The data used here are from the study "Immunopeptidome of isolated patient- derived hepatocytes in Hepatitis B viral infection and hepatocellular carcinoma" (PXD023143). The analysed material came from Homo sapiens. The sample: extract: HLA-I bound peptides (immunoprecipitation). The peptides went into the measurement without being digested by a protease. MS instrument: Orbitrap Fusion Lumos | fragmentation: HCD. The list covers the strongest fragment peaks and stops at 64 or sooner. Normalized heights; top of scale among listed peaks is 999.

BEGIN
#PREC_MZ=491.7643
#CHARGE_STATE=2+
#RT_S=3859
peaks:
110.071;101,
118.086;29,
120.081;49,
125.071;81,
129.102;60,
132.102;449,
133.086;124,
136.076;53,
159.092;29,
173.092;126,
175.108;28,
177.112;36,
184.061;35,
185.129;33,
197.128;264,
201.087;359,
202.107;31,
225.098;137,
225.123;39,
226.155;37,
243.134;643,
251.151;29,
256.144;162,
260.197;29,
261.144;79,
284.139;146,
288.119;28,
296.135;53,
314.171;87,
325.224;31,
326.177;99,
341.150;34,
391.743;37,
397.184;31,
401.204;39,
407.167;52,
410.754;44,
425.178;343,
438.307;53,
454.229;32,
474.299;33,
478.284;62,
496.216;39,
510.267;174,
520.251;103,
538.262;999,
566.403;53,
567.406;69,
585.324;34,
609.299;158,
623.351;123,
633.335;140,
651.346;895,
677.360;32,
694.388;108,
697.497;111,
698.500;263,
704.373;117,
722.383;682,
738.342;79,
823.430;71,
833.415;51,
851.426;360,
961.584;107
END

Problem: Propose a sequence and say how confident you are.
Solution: HSAEILAEI [99%]

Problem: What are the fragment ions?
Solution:
immonium H: 110.071
y1: 132.102
internal-AE-CO: 173.092
internal-LA: 185.129
internal-AE: 201.087
b2: 225.098
y2-H2O: 243.134
y2: 261.144
internal-SAE: 288.119
b3: 296.135
y3-H2O: 314.171
b6++: 326.177
a4: 397.184
internal-SAEI: 401.204
b4-H2O: 407.167
b4: 425.178
a5: 510.267
b5-H2O: 520.251
b5: 538.262
a6: 623.351
b6-H2O: 633.335
b6: 651.346
a7: 694.388
b7-H2O: 704.373
b7: 722.383
a8: 823.430
b8-H2O: 833.415
b8: 851.426

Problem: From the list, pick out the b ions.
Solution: b2, b3, b4, b5, b6, b7 and b8.

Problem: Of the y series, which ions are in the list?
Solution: y1 and y2.

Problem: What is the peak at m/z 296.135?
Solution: m/z 296.135, ion b3, the first 3 residues (HSA), charge 1+.

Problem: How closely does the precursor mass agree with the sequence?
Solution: The calculated m/z equals 491.7638; accordingly, the error equals +1.0 ppm.